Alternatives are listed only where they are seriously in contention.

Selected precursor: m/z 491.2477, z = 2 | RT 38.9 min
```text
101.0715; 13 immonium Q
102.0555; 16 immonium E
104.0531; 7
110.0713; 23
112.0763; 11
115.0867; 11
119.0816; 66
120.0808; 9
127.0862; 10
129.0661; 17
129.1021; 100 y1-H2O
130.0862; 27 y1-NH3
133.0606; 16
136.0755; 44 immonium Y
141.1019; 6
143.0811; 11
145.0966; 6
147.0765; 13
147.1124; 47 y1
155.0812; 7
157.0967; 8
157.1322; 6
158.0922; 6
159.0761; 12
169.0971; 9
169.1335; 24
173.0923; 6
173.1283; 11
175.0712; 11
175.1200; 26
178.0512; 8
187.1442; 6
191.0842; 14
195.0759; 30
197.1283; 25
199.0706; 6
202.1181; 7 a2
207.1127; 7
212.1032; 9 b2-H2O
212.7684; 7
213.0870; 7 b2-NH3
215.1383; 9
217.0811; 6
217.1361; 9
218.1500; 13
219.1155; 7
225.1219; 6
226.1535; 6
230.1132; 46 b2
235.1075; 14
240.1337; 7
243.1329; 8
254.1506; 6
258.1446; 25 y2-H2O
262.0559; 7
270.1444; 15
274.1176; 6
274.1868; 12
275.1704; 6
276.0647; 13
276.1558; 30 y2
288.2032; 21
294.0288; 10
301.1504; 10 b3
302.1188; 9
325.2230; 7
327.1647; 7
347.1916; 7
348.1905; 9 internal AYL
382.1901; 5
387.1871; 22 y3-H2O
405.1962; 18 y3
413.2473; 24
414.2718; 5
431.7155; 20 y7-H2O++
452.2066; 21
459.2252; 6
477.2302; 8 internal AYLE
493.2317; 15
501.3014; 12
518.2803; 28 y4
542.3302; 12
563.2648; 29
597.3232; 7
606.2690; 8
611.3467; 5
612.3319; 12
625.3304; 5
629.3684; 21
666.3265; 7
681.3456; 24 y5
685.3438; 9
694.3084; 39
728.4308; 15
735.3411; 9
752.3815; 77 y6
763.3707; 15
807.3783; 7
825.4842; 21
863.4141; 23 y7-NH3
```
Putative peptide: TQAYLEEK
Match probability: 99%
Runners-up: nothing close
Modifications: none; Monoisotopic mass: 980.4815 Da; Precursor error: -0.6 ppm; Share of listed intensity explained: 39%

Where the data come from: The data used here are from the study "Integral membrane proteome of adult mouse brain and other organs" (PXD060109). In terms of species, the sample is from Mus musculus. The sample: genotype: wild type; material: lung; extract: integral membrane fraction (carbonate-extracted); time: adult. The protein sample was treated with trypsin for digestion.